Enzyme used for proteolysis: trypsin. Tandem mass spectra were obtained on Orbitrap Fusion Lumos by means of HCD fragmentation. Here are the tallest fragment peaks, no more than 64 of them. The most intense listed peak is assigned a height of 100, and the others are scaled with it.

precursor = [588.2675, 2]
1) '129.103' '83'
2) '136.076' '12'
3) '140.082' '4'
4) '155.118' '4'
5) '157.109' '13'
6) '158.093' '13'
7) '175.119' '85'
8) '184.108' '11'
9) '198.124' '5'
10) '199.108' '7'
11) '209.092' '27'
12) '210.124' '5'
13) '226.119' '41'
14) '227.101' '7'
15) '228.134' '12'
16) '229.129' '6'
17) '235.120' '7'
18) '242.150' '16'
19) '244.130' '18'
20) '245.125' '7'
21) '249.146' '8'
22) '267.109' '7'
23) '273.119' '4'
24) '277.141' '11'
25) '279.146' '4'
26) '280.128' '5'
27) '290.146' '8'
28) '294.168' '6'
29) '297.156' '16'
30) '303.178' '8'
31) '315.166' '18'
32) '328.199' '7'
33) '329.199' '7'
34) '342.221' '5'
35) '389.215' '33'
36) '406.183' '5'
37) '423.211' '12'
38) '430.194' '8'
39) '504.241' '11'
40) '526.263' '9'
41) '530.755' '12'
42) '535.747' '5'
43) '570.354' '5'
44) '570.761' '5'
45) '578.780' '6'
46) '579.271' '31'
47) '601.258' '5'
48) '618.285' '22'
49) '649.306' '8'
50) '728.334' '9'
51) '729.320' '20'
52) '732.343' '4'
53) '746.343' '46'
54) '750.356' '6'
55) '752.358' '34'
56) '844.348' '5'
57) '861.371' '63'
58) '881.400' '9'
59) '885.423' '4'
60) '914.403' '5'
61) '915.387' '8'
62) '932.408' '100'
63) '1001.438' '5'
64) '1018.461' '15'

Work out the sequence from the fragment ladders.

Converting the precursor at m/z 588.2675 (2+) to neutral mass gives 1174.520 Da.

For the y series, read from the C-terminus and start from water plus a proton (19.018):
y1 175.119: +156.101 = R
y2 290.146: +115.027 = D
y3 389.215: +99.069 = V
y4 504.241: +115.026 = D
y5 618.285: +114.044 = N
y6 746.343: +128.058 = Q
y7 861.371: +115.028 = D
y8 932.408: +71.037 = A
Going from the last y ion to the whole peptide (MH+): 243.12 = perhaps D + K, or G + W, or R + S (order unknown)

Stepping through the b ions from the N-terminus, beginning from a proton (1.007):
b2 244.130: +243.123 = perhaps D + K, or R + S (order unknown)
b3 315.166: +71.036 = A
b4 430.194: +115.028 = D

These singly charged ions give only part of the sequence: [gap 243.123]ADQNDVDR.

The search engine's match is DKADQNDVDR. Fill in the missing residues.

243.123 = DK (calculated 243.122)
The peptide's calculated mass is 1174.521 Da.

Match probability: 0.99
Fragment ions:
175.119  y1
290.146  y2
389.215  y3
504.241  y4
618.285  y5
746.343  y6
861.371  y7
932.408  y8
530.755  y9(2+)
244.130  b2
315.166  b3
430.194  b4
157.109  y1-H2O
158.093  y1-NH3
273.119  y2-NH3
601.258  y5-NH3
728.334  y6-H2O
729.320  y6-NH3
844.348  y7-NH3
914.403  y8-H2O
915.387  y8-NH3
226.119  b2-H2O
227.101  b2-NH3
297.156  b3-H2O